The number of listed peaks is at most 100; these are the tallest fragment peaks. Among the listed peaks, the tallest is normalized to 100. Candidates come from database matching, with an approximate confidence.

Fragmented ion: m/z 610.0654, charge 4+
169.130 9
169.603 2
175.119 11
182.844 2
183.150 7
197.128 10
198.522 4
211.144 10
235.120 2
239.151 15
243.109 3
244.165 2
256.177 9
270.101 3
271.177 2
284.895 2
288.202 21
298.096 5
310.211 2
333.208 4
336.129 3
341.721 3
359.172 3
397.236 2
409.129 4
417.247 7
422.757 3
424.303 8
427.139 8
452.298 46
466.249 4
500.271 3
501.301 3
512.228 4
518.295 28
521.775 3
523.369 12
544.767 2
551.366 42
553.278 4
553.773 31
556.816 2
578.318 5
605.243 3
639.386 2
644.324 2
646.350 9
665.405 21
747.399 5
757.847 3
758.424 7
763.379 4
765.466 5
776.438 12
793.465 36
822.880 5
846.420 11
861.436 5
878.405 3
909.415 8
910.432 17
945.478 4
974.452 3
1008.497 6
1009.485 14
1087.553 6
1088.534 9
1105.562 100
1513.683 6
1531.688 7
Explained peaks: 175.119 -> y1 | 288.202 -> y2 | 417.247 -> y3 | 518.295 -> y4 | 646.350 -> y5 | 747.399 -> y6 | 861.436 -> y7 | 1008.497 -> y8 | 1105.562 -> y9 | 553.278 -> y9++ | 1531.688 -> y12 | 822.880 -> y13++ | 256.177 -> b2 | 452.298 -> b4 | 551.366 -> b5 | 665.405 -> b6 | 333.208 -> b6++ | 793.465 -> b7 | 397.236 -> b7++ | 271.177 -> y2-NH3 | 1087.553 -> y9-H2O | 1088.534 -> y9-NH3 | 544.767 -> y9-NH3++ | 1513.683 -> y12-H2O | 757.847 -> y12-NH3++ | 878.405 -> y14-NH3++ | 239.151 -> b2-NH3 | 776.438 -> b7-NH3 | 424.303 -> a4 | 523.369 -> a5 | 765.466 -> a7 | 197.128 -> int(PV) | 235.120 -> int(HP) | 243.109 -> int(NQ) | 270.101 -> int(C(+57.02)H-CO) | 298.096 -> int(C(+57.02)H) | 359.172 -> int(PFN) | 409.129 -> int(EC(+57.02)H-H2O) | 427.139 -> int(EC(+57.02)H)
Proposed peptides:
#1 VRPVVNQIEC(+57.02)HPFNTQTEIR: confident
Mods: carbamidomethylation on C10
Molecular formula: C105H169N33O32S
Calculated monoisotopic mass: 2436.2332 Da
Precursor mass error: -0.3 ppm
Matched intensity: 73%
Backbone bonds with an ion: 15 of 19
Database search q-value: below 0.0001
Precursor neutral mass: 2436.232 Da
Order not fixed by the main ion series: V1-R2, P3-V4, E9-H11

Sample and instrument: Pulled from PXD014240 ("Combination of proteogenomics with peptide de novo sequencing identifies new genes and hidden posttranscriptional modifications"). The sample material stems from Sordaria macrospora. The sample: strain: R19027 (wild type); genotype: wild type; genome: PRJNA391581; material: mycelium; time: 7 days; medium: BMM liquid medium; method: trypsin digestion, pH 8. Enzyme: trypsin.